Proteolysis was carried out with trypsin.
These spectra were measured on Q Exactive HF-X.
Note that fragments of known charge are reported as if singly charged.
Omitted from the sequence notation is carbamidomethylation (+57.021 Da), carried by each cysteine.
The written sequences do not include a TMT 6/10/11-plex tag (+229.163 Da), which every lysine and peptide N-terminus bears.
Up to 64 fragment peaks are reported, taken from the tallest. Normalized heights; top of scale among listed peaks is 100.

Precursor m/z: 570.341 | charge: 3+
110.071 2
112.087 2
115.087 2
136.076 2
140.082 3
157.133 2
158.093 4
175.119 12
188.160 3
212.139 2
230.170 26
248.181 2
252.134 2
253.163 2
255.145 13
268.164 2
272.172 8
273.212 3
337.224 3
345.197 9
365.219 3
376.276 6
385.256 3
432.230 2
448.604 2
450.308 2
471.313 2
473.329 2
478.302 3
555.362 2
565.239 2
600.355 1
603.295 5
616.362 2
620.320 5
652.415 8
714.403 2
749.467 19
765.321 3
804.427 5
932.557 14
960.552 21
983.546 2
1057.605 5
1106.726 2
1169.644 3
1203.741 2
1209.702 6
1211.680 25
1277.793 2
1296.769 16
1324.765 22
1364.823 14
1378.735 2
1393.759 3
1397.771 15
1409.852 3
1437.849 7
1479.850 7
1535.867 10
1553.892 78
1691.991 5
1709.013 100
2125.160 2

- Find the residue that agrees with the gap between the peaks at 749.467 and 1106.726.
  The spacing comes out at 357.259. That corresponds to lysine (K) with a TMT 6/10/11-plex tag, residue mass 357.258.

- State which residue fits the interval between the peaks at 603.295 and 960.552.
  The spacing of 357.257 matches lysine (K) with a TMT 6/10/11-plex tag, whose residue mass is 357.258.

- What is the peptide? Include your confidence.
    DSGNKPPGLLPR	99%

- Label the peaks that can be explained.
  112.09,imm. R-NH3
158.09,y1-NH3
175.12,y1
230.17,tag ion
252.13,PPG internal
255.15,y2-NH3
268.16,PGL internal
272.17,y2
345.20,b1
365.22,PPGL internal
385.26,y3
432.23,b2
478.30,PPGLL internal
555.36,y5
603.30,b4
616.36,SGNK internal
652.42,y6
749.47,y7
932.56,a5
960.55,b5
1057.61,b6
1106.73,y8
1203.74,y9-NH3
1211.68,b8
1277.79,y10
1296.77,a9
1324.77,b9
1364.82,y11
1409.85,a10
1437.85,b10
1709.01,prec

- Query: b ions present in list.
  b1, b2, b4, b5, b6, b8, b9 and b10.